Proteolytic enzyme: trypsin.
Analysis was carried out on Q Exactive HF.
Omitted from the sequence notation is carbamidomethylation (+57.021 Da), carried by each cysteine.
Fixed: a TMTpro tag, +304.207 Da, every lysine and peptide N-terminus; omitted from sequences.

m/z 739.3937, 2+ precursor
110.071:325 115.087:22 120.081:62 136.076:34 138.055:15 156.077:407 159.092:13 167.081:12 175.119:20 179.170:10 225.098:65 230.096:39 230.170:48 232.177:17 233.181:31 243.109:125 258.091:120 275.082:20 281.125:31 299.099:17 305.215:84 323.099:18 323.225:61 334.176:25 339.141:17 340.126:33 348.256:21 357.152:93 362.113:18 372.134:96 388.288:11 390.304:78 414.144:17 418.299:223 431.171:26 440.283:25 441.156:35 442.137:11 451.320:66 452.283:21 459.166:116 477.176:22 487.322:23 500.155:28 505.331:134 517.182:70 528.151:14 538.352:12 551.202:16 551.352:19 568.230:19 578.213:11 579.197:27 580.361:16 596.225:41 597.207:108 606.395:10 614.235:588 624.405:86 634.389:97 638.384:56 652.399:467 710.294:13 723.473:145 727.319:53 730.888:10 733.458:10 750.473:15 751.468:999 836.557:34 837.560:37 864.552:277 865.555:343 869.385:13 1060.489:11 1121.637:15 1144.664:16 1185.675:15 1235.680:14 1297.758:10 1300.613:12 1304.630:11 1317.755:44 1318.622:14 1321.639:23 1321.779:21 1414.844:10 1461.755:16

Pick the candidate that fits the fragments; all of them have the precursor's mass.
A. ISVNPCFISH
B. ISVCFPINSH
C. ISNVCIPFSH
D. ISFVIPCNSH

D fits best. b and y ions matched in the spectrum: 6 for A, 8 for B, 6 for C and 14 for D.

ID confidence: confident, 99%
Interpreted peaks: [(156.077, "y(1)"), (243.109, "y(2)"), (357.152, "y(3)"), (517.182, "y(4)"), (614.235, "y(5)"), (727.319, "y(6)"), (1060.489, "y(9)"), (418.299, "b(1)"), (505.331, "b(2)"), (652.399, "b(3)"), (751.468, "b(4)"), (864.552, "b(5)"), (1121.637, "b(7)"), (1235.680, "b(8)"), (225.098, "y(2)-H2O"), (339.141, "y(3)-H2O"), (340.126, "y(3)-NH3"), (500.155, "y(4)-NH3"), (596.225, "y(5)-H2O"), (597.207, "y(5)-NH3"), (710.294, "y(6)-NH3"), (487.322, "b(2)-H2O"), (634.389, "b(3)-H2O"), (733.458, "b(4)-H2O"), (390.304, "a(1)"), (624.405, "a(3)"), (723.473, "a(4)"), (836.557, "a(5)"), (230.096, "internal PC-CO"), (258.091, "internal PC"), (275.082, "internal CN"), (334.176, "internal SFV"), (362.113, "internal CNS"), (372.134, "internal PCN"), (459.166, "internal PCNS"), (110.071, "immonium H"), (120.081, "immonium F"), (305.215, "whole tag"), (837.560, "a(5) M+1")]